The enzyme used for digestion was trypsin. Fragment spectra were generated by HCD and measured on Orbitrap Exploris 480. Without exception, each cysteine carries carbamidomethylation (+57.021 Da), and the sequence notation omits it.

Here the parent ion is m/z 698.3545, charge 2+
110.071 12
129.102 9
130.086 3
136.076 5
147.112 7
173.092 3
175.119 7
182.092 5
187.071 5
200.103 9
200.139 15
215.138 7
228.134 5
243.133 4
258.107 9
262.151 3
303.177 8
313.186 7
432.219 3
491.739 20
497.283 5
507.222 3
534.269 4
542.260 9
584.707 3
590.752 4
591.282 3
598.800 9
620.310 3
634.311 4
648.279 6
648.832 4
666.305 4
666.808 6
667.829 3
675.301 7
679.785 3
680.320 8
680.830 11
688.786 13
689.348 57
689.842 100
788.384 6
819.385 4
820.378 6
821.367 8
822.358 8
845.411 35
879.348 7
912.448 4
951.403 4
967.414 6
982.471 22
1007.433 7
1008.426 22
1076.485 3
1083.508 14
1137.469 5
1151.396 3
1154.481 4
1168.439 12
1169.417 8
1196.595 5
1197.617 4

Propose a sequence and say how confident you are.
QALTHGLNEEQR
Reliability: 99%
Runners-up: none close

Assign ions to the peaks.
175.119	y1
303.177	y2
432.219	y3
675.301	y5
788.384	y6
845.411	y7
982.471	y8
491.739	y8(2+)
1083.508	y9
542.260	y9(2+)
1196.595	y10
598.800	y10(2+)
634.311	y11(2+)
200.103	b2
313.186	b3
182.092	b2-H2O
534.269	b5-NH3
591.282	b6-NH3
1076.485	b10-NH3
689.348	precursor-H2O(2+)
689.842	precursor-NH3(2+)
200.139	int LN-CO
215.138	int LT
228.134	int LN
258.107	int EQ
110.071	immonium H